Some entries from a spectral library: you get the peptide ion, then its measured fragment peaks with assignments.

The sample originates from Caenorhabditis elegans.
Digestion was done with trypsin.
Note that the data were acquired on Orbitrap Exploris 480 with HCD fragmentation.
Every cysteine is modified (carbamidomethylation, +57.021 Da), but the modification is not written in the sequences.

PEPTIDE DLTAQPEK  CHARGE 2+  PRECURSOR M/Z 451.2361
696.344  3
683.336  3
673.347  44 [y6]
660.328  3
656.329  4
572.299  13 [y5]
511.246  3 [b5-H2O]
501.265  4 [y4]
488.280  9
484.236  9 [y4-NH3]
483.257  6 [y4-H2O]
468.251  3
442.737  5
442.228  6 [precursor-H2O^2+]
418.712  3
417.244  3
383.193  3 [b4-H2O]
373.206  46 [y3]
355.203  3
337.180  4 [y6^2+]
312.156  3 [b3-H2O]
301.151  5 [internal-TAQ]
288.200  7
276.156  3 [y2]
229.117  16 [b2]
227.099  4 [internal-PE]
201.122  100 [a2]
199.108  3 [internal-PE-CO]
183.112  4
175.118  8
173.091  4 [internal-TA]
169.133  3
147.112  10 [y1]
145.097  4 [internal-TA-CO]
141.101  3
136.075  4
130.086  5 [y1-NH3]
129.102  13 [y1-H2O]
124.039  4
120.080  3
How sure: secure